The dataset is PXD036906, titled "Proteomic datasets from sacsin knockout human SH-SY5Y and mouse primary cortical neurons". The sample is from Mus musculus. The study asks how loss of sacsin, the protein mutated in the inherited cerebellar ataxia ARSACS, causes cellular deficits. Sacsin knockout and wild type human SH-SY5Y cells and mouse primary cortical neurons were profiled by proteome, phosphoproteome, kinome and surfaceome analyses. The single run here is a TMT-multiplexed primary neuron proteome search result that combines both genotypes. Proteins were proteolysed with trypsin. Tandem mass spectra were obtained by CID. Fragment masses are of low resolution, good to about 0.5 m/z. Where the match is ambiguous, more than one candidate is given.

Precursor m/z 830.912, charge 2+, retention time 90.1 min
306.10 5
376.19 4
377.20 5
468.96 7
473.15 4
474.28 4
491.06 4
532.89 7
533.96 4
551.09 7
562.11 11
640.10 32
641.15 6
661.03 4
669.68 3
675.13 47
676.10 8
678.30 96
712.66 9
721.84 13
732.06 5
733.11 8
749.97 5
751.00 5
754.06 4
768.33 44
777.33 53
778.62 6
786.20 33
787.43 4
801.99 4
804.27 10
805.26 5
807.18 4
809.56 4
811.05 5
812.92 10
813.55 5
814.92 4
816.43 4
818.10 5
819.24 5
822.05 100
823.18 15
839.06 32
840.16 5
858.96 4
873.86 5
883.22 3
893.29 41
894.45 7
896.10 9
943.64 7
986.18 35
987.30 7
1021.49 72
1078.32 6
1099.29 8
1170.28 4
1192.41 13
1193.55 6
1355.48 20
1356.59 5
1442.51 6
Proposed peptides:
1) [TMT6plex]-FNALFAQGNYSEA [99%]
Chemical formula: C73[13C]4H110N17[15N]O23
Theoretical neutral mass: 1659.8096 Da
Share of listed intensity explained: 58%
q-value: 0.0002
Neutral mass: 1659.809 Da
Specificity: one end was not made by the enzyme
Peaks accounted for: 468.96 (y4), 473.15 (b2-H2O), 491.06 (b2), 562.11 (b3), 640.10 (y6), 641.15 (y6 13C), 675.13 (b4), 676.10 (b4 13C), 768.33 (y7), 804.27 (b5-H2O), 822.05 (precursor-H2O++), 839.06 (y8), 840.16 (y8 13C), 893.29 (b6), 894.45 (b6 13C), 986.18 (y9), 987.30 (y9 13C), 1021.49 (b7), 1078.32 (b8), 1099.29 (y10), 1170.28 (y11), 1192.41 (b9), 1193.55 (b9 13C), 1355.48 (b10), 1356.59 (b10 13C), 1442.51 (b11)